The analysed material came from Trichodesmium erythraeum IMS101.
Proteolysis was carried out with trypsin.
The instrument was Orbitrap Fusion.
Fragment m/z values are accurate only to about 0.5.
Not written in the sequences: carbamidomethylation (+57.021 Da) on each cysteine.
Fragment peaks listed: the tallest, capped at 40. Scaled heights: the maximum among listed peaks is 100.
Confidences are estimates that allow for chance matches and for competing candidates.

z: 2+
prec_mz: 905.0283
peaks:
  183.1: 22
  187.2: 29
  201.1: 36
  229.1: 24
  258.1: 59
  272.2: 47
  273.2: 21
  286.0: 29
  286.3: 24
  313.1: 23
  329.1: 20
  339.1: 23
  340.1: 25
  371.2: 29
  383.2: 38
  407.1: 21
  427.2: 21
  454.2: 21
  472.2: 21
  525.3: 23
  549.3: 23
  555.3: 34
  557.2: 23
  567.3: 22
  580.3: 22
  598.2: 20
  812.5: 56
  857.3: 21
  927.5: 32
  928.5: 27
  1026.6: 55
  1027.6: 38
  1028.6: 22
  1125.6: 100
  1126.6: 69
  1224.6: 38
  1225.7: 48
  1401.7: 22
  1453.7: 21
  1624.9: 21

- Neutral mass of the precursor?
  1808.042 Da, which is the difference m/z − 1.00728 multiplied by 2.

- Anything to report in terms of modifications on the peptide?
  No, there is none to report.

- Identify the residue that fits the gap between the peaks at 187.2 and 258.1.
  Measured gap 70.9 versus residue mass 71.0: a match to alanine (A).

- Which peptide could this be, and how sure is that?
  SVAVDIVVVDSVAALVPR (confidence 0.99)

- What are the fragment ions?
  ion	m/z
b(2)	187.2
b(3)	258.1
y(2)	272.2
a(4)	329.1
b(4)-H2O	339.1
b(4)-NH3	340.1
y(3)	371.2
b(5)-H2O	454.2
b(5)	472.2
y(5)	555.3
a(6)	557.2
b(6)-H2O	567.3
y(8)	812.5
y(9)	927.5
y(10)	1026.6
y(10) isotope	1027.6
y(11)	1125.6
y(11) isotope	1126.6
y(12)	1224.6

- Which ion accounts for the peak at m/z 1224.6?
  The ion observed at m/z 1224.6 is y(12). It represents the last 12 residues (VVVDSVAALVPR), charge 1+.

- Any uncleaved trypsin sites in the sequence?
  The peptide contains none.

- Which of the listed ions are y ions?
  y2, y3, y5, y8, y9, y10, y11 and y12.

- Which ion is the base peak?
  What appears at m/z 1125.6 is y(11), namely the last 11 residues (VVDSVAALVPR), charge 1+.